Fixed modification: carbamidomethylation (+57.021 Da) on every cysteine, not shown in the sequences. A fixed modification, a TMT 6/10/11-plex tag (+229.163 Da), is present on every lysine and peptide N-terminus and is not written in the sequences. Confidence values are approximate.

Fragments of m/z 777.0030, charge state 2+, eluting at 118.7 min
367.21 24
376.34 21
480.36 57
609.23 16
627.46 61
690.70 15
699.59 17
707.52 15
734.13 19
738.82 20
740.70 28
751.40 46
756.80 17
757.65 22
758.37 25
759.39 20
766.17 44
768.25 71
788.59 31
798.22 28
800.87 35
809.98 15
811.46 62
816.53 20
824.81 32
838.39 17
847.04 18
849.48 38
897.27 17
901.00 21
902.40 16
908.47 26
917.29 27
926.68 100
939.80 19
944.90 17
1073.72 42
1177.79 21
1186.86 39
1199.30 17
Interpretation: HLFPIQVIK
Match confidence: 0.95
Other contenders: none
Mods: only the fixed ones
Error: +0.5 ppm
Matched intensity: 38%
Cleavages seen: 4 of 8
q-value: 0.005
Source protein: WD repeat-containing protein 7 (WDR7, Q9Y4E6)
Residues: 559-567
Species: Homo sapiens
Measured neutral mass: 1551.991 Da
Fragment assignments:
mz,ion
376.34,y1 +K
926.68,y6
1073.72,y7 +F
1186.86,y8 +L
367.21,b1 +H
480.36,b2 +L
627.46,b3 +F
1177.79,b8
699.59,y4-NH3
768.25,parent-H2O^2

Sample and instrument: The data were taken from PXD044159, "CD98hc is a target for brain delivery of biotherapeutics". The sample was prepared from Homo sapiens. Protein digestion was performed with trypsin. Data were collected with CID fragmentation on Orbitrap Fusion. Low-resolution MS/MS; allow 0.5 m/z on fragment masses.